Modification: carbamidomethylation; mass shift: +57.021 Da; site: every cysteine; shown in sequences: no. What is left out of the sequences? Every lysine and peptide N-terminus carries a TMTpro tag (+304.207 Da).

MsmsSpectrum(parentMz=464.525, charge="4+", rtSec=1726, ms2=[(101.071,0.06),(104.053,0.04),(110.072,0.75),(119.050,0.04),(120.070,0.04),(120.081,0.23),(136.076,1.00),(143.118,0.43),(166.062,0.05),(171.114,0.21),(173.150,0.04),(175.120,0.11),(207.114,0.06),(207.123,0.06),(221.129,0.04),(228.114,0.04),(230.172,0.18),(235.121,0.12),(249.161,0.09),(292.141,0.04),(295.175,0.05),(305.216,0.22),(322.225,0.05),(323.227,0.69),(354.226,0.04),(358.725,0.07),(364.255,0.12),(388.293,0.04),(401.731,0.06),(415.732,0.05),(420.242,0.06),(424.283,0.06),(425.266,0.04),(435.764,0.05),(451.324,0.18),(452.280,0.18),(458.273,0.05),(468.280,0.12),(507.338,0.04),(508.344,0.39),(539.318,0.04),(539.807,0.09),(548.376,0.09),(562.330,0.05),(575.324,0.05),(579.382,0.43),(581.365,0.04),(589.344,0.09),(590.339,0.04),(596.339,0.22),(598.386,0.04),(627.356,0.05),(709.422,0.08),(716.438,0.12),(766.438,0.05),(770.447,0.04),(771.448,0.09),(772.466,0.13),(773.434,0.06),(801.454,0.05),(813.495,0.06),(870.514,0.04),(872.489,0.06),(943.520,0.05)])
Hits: {"VAYISFGPHAGK": "99%"}
Modified residues: only the fixed ones
Chemical formula: C75[13C]14H137N17[15N]4O21
Share of listed intensity explained: 45%
Neutral mass: 1854.071 Da
Explained peaks: 136.08 Y immonium; 110.07 H immonium; 579.38 y3; 508.34 y2; 120.08 F immonium; 305.22 whole tag; 451.32 y1; 235.12 internal PH; 716.44 y4; 358.73 y4(2+); 813.50 y5; 435.76 y6(2+); 870.51 y6; 292.14 internal GPH

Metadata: Sample species: Mus musculus. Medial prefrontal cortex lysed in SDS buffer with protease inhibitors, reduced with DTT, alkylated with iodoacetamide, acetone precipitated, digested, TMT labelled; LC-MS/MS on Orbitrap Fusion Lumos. Conditions of this sample: material: medial prefrontal cortex. Proteins were digested with trypsin. For these measurements the instrument was Orbitrap Fusion Lumos.